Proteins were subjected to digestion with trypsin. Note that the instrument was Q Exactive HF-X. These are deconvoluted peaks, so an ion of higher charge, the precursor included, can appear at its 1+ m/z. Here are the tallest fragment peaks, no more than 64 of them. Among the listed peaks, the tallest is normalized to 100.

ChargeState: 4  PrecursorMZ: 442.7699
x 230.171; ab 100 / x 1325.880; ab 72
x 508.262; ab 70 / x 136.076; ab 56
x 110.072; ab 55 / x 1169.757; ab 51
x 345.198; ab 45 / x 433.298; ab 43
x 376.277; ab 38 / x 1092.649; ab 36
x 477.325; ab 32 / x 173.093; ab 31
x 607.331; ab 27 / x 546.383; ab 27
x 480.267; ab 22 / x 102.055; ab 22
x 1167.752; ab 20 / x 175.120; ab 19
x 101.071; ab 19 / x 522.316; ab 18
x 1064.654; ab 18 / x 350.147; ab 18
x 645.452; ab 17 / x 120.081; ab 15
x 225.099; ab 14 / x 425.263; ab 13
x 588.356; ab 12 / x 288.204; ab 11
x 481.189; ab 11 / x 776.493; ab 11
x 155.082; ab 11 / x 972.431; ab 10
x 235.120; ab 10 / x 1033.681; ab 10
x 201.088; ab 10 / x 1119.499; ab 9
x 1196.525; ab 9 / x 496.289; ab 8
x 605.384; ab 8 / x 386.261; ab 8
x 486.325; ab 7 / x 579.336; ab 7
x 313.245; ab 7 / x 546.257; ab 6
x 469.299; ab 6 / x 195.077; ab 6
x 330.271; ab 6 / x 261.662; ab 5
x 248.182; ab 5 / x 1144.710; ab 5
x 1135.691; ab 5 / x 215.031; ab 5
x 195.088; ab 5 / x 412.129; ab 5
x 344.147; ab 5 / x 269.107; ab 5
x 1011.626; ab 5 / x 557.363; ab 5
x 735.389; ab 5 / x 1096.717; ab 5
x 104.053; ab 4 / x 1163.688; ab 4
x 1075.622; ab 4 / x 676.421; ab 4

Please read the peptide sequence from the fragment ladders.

For the precursor at m/z 442.7699 in charge state 4+, the neutral mass is 1767.050 Da.

The y series goes from the C-terminus, and its starting value is water plus a proton (19.018):
y1 376.277: +357.259 = K(+229.16)
y2 477.325: +101.048 = T
y3 605.384: +128.059 = Q
y4 676.421: +71.037 = A
y5 1033.681: +357.260 = K(+229.16)
Intact peptide (MH+) less the final y ion: 734.38 = an unresolved gap

From a start of one proton (1.007), the b ions read from the N-terminal end:
b1 345.198: +344.191 = D with the terminal +229.16
b2 508.262: +163.064 = Y
b3 607.331: +99.069 = V
b4 735.389: +128.058 = Q
b5 1092.649: +357.260 = K(+229.16)
b6 1163.688: +71.039 = A
From the end of the b ladder to the whole peptide (MH+, less water): 586.36 = an unresolved gap

Match: (tmt)-DYVQK(tmt)AQTK(tmt), calculated mass 1767.050 Da.

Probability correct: 99%
What each peak is:
101.071,immonium Q
136.076,immonium Y
230.171,whole tag
345.198,b1
376.277,y1
477.325,y2
480.267,a2
508.262,b2
557.363,int QK(tmt)A
579.336,a3
588.356,y3-NH3
605.384,y3
607.331,b3
676.421,y4
735.389,b4
1033.681,y5
1064.654,a5
1075.622,b5-NH3
1092.649,b5
1135.691,a6
1144.710,y6-NH3
1163.688,b6